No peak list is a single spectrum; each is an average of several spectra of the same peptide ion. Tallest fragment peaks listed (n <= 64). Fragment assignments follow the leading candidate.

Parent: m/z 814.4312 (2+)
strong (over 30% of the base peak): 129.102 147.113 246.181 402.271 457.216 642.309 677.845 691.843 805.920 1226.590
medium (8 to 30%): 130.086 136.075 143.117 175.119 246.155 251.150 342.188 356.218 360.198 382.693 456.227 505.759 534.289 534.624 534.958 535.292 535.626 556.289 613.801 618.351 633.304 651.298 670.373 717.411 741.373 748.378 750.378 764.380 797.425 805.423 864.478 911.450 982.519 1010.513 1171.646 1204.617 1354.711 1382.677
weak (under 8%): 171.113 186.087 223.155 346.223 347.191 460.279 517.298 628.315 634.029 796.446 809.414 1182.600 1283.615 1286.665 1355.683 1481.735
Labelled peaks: 147.113: y1; 246.181: y2; 402.271: y4; 517.298: y5; 618.351: y6; 717.411: y7; 864.478: y8; 1171.646: y11; 1286.665: y12; 186.087: b2; 342.188: b3; 457.216: b4; 651.298: b6; 764.380: b7; 382.693: b7²⁺; 911.450: b8; 456.227: b8²⁺; 1010.513: b9; 505.759: b9²⁺; 556.289: b10²⁺; 1226.590: b11; 613.801: b11²⁺; 1283.615: b12; 642.309: b12²⁺; 1382.677: b13; 691.843: b13²⁺; 1481.735: b14; 741.373: b14²⁺; 129.102: y1-H2O; 130.086: y1-NH3; 982.519: a9; 805.423: prec-H2O²⁺; 805.920: prec-NH3²⁺; 223.155: HL-CO internal; 251.150: HL internal
Best hit: NARN(deam)GHLFVTDGVVK, probability 99%
Chemical formula: C71H114N22O22
Calculated mass: 1626.8478 Da
Bonds covered: 12 of 14
Protein match: Queuine tRNA-ribosyltransferase (tgt, P0A847)
Protein positions: 271-285

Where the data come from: Biological source: Escherichia coli. Precursor fragmentation: HCD.